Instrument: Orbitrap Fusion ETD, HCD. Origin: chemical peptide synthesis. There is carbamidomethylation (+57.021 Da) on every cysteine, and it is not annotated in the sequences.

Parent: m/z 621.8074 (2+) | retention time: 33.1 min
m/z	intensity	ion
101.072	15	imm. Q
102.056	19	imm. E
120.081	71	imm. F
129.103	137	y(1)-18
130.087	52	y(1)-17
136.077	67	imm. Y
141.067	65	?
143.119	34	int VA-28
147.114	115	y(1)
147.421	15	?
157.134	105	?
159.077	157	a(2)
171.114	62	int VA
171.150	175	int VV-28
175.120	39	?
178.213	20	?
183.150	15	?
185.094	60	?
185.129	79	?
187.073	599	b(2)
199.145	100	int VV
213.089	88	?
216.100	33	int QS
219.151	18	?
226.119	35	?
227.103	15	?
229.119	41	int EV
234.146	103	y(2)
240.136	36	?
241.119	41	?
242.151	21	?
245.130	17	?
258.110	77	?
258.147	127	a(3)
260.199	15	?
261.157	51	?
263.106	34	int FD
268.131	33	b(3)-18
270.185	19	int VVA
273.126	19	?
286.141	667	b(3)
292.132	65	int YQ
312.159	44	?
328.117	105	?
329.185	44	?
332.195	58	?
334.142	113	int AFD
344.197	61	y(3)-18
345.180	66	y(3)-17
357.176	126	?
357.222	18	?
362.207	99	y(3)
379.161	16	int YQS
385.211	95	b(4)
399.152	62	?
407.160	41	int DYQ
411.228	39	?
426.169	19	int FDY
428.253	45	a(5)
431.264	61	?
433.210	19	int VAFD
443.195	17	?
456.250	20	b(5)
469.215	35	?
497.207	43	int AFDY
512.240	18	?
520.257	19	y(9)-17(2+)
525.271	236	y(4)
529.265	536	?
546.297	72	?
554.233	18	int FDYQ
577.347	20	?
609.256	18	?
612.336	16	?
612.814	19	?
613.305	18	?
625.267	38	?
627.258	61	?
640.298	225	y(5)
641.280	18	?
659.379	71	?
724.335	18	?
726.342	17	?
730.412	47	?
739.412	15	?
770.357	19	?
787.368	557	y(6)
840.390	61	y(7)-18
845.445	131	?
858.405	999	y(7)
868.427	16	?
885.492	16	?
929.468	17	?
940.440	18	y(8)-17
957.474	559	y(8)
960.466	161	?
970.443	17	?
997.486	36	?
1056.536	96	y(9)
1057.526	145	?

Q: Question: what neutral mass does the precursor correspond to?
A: The calculation (m/z − 1.00728) × 2 returns 1241.600 Da.

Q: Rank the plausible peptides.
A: GEVVAFDYQSK [0.99]

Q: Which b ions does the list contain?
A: b2, b3, b4 and b5.

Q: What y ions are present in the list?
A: y1, y2, y3, y4, y5, y6, y7, y8 and y9.

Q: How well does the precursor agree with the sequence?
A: We calculate m/z 621.8037, so the error is +6.0 ppm.